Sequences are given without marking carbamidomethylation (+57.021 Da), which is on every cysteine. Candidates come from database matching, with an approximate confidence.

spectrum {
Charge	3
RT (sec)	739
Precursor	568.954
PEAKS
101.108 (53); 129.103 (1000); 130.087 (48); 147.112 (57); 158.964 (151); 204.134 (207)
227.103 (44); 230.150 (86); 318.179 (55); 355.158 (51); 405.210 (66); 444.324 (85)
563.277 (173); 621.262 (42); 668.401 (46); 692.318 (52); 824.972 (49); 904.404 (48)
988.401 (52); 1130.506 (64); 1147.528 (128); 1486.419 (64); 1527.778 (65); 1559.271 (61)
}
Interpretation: KAETKPEQTESASNGK
ID confidence: high, 90%
Next best: nothing close
Matched intensity: 71%; Bond coverage: 7 of 15; Order not shown by the fragments: K1-K5, P6-T9, S11-A12
Identified fragments: 147.112 -> y1 | 204.134 -> y2 | 318.179 -> y3 | 405.210 -> y4 | 563.277 -> y6 | 692.318 -> y7 | 1147.528 -> y11 | 129.103 -> y1-H2O | 130.087 -> y1-NH3 | 904.404 -> y9-NH3 | 1130.506 -> y11-NH3 | 101.108 -> a1

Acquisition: The sample: organism: Treponema sp. T19; material: cell pellet. The sample was digested using trypsin. Measured on Q Exactive.